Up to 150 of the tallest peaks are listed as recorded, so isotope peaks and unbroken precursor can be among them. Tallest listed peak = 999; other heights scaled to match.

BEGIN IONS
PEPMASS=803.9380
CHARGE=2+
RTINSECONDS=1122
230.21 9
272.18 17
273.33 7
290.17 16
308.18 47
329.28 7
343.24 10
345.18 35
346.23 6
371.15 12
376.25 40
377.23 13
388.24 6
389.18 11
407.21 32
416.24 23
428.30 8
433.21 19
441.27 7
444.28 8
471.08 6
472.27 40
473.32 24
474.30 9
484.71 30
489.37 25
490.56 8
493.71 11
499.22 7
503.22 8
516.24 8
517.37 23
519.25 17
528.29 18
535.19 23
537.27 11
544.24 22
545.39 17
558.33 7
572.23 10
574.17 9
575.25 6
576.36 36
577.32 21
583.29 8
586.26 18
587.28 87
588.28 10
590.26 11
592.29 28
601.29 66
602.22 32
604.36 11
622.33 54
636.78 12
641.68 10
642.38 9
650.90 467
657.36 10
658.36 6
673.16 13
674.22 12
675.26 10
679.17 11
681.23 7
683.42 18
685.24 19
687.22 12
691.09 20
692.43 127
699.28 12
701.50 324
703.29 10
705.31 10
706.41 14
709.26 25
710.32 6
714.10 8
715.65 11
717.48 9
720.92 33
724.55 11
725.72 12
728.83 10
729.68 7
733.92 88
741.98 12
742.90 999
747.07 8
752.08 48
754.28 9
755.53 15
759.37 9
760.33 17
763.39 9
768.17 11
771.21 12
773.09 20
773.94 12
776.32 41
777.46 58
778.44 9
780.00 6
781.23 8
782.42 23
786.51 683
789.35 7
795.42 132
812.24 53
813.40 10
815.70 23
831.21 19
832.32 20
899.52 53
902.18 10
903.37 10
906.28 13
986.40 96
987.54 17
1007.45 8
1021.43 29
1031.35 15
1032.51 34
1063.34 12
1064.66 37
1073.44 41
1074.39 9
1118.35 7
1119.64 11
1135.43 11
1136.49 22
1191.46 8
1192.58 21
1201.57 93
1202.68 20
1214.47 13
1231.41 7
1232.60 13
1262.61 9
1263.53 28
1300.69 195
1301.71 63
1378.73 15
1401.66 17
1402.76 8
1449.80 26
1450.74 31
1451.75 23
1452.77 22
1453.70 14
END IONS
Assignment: [TMT6plex]-DAGAGTEAESLK[TMT6plex] (very likely)
Elemental formula: C62[13C]8H117N15[15N]2O25
Monoisotopic mass: 1605.8616 Da
Mass error: -0.1 ppm
Share of listed intensity explained: 8%
Bonds covered: 8 of 11
Protein: Glutamate-rich protein 5 (ERICH5, Q6P6B1)
Position in protein: 133-144
Observed mass: 1605.861 Da
Order not fixed by the main ion series: G3-A4, T6-E7, A8-E9
Peaks accounted for:
587.28 → y10-H2O++
601.29 → b5
776.32 → y5
472.27 → y2-NH3
376.25 → y1
576.36 → y3
345.18 → b1
602.22 → b5 13C
489.37 → y2
416.24 → b2
544.24 → b4
377.23 → y1 13C
490.56 → y2 13C

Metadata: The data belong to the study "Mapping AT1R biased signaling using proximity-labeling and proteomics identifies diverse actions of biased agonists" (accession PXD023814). Source species: Homo sapiens. Recorded for this sample: material: cells (streptavidin-enriched proximity-labeled proteins); genotype: doxycycline-inducible AT1R-APEX overexpression; extract: biotin-streptavidin enrichment; method: TMT multiplexed labeling, Orbitrap. The protease used was trypsin. Fragmentation = CID. Expect fragment mass errors of up to 0.5 m/z.